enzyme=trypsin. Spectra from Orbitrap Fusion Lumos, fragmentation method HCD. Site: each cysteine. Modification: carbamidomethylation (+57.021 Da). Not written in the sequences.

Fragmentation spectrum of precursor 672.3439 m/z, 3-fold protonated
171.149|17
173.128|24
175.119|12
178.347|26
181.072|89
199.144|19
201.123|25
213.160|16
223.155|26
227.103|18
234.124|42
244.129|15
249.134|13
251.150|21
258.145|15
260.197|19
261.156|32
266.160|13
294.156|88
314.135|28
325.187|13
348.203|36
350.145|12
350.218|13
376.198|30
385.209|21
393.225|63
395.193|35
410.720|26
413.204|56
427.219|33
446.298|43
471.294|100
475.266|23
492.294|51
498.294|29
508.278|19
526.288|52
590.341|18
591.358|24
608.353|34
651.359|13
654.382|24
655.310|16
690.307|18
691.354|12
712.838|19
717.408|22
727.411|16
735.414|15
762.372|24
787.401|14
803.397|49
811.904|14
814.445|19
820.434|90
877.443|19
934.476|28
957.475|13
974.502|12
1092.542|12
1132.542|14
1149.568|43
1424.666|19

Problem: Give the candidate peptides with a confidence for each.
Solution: {"[Carbamyl]-HIVVVGSMGGTNPDHPLNK": 0.90}

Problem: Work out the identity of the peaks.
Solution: y_2 +NK 261.156; y_4 +PL 471.294; y_5 +H 608.353; y_7 +PD 820.434; y_7++ 410.720; y_8 +N 934.476; y_10 +GT 1092.542; y_11 +G 1149.568; y_14 +GSM 1424.666; y_14++ 712.838; y_15++ +V 762.372; y_16++ +V 811.904; b_1 +[Carbamyl]-H 181.072; b_2 +I 294.156; b_3 +V 393.225; b_4 +V 492.294; b_5 +V 591.358; b_7 +GS 735.414; y_2-NH3 244.129; y_11-NH3 1132.542; b_7-H2O 717.408; a_2 266.160; internal VV-CO 171.149; internal VV 199.144; internal IV 213.160; internal PLN 325.187; internal HPL 348.203; internal PDH 350.145

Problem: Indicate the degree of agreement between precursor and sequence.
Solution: m/z calculated: 672.3424. Resulting error: +2.2 ppm.

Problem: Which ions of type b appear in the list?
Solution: b1, b2, b3, b4, b5 and b7.

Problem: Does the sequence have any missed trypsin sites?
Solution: The peptide contains none.